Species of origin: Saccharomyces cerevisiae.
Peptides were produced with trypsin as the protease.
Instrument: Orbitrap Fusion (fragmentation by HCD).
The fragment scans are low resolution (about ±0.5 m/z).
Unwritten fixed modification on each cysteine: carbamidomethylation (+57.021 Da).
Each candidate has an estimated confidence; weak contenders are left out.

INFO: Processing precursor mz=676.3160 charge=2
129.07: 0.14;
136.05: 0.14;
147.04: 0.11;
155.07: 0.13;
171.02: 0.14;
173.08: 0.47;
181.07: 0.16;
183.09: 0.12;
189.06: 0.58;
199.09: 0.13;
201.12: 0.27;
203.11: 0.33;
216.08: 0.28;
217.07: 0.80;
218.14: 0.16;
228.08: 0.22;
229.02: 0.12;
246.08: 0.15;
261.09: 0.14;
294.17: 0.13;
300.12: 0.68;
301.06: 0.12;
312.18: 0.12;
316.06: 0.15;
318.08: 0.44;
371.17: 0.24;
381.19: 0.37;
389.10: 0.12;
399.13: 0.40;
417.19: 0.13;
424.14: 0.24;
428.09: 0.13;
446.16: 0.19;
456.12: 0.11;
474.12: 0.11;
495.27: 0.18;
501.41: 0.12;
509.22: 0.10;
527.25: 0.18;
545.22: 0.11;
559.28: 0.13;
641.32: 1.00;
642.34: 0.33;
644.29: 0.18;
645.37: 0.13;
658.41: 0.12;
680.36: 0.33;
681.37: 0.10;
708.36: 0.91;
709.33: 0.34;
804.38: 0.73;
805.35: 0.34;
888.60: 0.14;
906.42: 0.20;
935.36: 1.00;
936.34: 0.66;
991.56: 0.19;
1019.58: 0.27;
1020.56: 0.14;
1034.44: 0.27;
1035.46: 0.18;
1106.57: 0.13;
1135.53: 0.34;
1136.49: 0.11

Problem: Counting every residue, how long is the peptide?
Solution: Length: 11 residues.

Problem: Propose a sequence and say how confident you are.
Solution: SETVMYPYYAK
Estimated probability: 99%

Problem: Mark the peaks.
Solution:
mz,ion
129.07,y1-18
136.05,immonium Y
147.04,y1
189.06,a2
199.09,b2-18
201.12,y2-17
217.07,b2
218.14,y2
300.12,b3-18
318.08,b3
381.19,y3
389.10,a4
399.13,b4-18
417.19,b4
527.25,y4-17
641.32,y5
642.34,y5 13C
804.38,y6
805.35,y6 13C
935.36,y7
936.34,y7 13C
1034.44,y8
1035.46,y8 13C
1135.53,y9
1136.49,y9 13C

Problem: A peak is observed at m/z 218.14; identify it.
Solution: The ion y2 accounts for m/z 218.14: the last 2 residues (AK), charge 1+.

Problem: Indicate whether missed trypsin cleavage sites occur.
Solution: None were missed.

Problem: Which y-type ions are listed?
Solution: y1, y2, y3, y5, y6, y7, y8 and y9.